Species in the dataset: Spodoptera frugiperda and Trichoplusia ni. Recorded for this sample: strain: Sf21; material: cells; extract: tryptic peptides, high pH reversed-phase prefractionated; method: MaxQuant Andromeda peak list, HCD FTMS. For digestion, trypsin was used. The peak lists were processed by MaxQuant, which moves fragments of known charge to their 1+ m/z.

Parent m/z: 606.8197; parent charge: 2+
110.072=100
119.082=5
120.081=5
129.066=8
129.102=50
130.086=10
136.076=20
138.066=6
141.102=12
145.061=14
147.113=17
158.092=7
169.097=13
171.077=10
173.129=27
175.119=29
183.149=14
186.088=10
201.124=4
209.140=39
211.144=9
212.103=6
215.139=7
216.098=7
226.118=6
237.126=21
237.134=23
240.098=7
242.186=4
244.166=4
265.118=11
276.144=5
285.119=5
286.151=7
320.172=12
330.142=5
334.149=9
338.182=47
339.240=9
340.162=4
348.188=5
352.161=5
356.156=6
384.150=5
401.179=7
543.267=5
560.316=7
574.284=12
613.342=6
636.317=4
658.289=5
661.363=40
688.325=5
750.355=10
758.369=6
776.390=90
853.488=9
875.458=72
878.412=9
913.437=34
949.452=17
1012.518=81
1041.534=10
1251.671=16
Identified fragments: 175.119 y(1) | 560.316 y(5) | 661.363 y(6) | 776.390 y(7) | 875.458 y(8) | 1012.518 y(9) | 201.124 b(2) | 338.182 b(3) | 158.092 y(1)-NH3 | 286.151 y(2)-NH3 | 320.172 b(3)-H2O | 173.129 a(2) | 209.140 internal-VH-CO | 237.134 internal-VH | 352.161 internal-HVD | 110.072 imm H
Proposed peptide: TVHVDTSAVQR
Probability correct: 99%
Chemical formula: C50H85N17O18 | Calculated mass: 1211.6258 Da | Precursor mass error: -0.8 ppm | Matched intensity: 55% | Cleavages seen: 6 of 10 | Neutral mass: 1211.625 Da | Order not fixed by the main ion series: T1-V2, S7-Q10